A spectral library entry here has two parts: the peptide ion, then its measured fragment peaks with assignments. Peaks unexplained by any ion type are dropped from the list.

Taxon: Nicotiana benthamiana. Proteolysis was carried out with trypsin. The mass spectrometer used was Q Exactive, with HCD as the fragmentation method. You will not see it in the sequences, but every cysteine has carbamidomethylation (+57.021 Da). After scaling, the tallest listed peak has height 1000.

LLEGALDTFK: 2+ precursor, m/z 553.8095
<peaks>
(187.07, 47) internal-EG
(199.18, 1000) a(2)
(201.12, 90) internal-LD-CO
(215.14, 185) internal-LE-CO
(227.17, 320) b(2)
(229.12, 62) internal-LD
(242.15, 52) internal-GAL
(243.13, 103) internal-LE
(258.11, 50) internal-EGA
(294.18, 113) y(2)
(395.23, 125) y(3)
(510.25, 159) y(4)
(623.34, 78) y(5)
(694.37, 76) y(6)
(751.40, 430) y(7)
(862.43, 234) y(8)-H2O
(880.44, 888) y(8)
(993.52, 193) y(9)
</peaks>
Match confidence: 0.99

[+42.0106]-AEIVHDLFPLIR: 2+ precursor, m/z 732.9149
<peaks>
(175.12, 316) y(1)
(243.10, 628) b(2)
(253.09, 181) internal-HD
(328.19, 188) a(3)
(352.16, 137) internal-VHD
(356.18, 654) b(3)
(455.25, 145) b(4)
(498.34, 301) y(4)
(505.79, 540) y(8)++
(555.33, 177) y(9)++
(645.40, 192) y(5)
(707.34, 141) b(6)
(758.49, 375) y(6)
(873.53, 742) y(7)
(1010.58, 1000) y(8)
(1109.65, 512) y(9)
</peaks>
Match confidence: 0.99